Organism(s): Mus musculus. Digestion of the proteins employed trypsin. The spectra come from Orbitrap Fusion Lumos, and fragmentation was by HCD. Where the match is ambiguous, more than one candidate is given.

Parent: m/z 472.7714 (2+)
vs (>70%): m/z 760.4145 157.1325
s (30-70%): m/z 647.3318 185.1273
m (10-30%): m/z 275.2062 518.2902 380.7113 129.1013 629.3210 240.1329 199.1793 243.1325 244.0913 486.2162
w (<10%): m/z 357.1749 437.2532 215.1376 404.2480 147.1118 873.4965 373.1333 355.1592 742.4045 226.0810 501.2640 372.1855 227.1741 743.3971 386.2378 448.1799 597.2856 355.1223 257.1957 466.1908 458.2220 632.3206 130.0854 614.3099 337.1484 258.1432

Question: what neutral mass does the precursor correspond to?
943.528 Da, from (m/z − 1.00728) × 2.

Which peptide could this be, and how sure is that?
ALLENEKK
Assignment confidence: 99%

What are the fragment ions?
760.4145 [y6], 157.1325 [a2], 647.3318 [y5], 185.1273 [b2], 275.2062 [y2], 518.2902 [y4], 380.7113 [y6^2+], 129.1013 [y1-H2O], 629.3210 [y5-H2O], 240.1329 [internal EK-H2O], 199.1793 [internal LL-CO], 243.1325 [internal LE], 244.0913 [internal EN], 486.2162 [internal LENE], 357.1749 [internal LEN], 437.2532 [y7^2+], 215.1376 [internal LE-CO], 404.2480 [y3], 147.1118 [y1], 873.4965 [y7], 373.1333 [internal ENE], 742.4045 [y6-H2O], 226.0810 [internal EN-H2O], 501.2640 [y4-NH3], 372.1855 [internal NEK], 227.1741 [internal LL], 386.2378 [y3-H2O], 355.1223 [internal ENE-H2O], 257.1957 [y2-H2O], 130.0854 [y1-NH3], 258.1432 [internal EK]

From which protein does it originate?
Moesin (Msn, P26041), residues 321 to 328.

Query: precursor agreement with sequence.
The error is -5.9 ppm relative to the theoretical m/z of 472.7742.